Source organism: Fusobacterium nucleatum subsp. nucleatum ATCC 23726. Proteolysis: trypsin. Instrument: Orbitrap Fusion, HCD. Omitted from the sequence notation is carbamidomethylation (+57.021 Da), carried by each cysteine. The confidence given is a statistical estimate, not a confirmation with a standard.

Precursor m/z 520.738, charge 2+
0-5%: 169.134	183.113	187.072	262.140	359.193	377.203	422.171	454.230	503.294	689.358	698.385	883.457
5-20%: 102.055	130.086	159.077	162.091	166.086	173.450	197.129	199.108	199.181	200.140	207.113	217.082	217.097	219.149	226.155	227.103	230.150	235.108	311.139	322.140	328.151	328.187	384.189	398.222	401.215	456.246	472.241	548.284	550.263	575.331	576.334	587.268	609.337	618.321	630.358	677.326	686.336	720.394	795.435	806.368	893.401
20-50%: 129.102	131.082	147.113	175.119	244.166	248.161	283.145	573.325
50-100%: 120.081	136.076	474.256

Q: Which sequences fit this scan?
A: FSEEFPER [firm, 99%]

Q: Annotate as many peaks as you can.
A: y1 at 175.119, y3 at 401.215, y4 at 548.284, y5 at 677.326, y6 at 806.368, y7 at 893.401, b2 at 235.108, y3-NH3 at 384.189, b2-H2O at 217.097, a2 at 207.113, immonium E at 102.055, immonium F at 120.081
Probably mixed in: SAYFVPETK, charge 2, m/z 521.27; its peaks: y1 at 147.113, b2 at 159.077, y2 at 248.161, b3 at 322.140, y3 at 377.203, y4 at 474.256, y5 at 573.325, y6 at 720.394, y7 at 883.457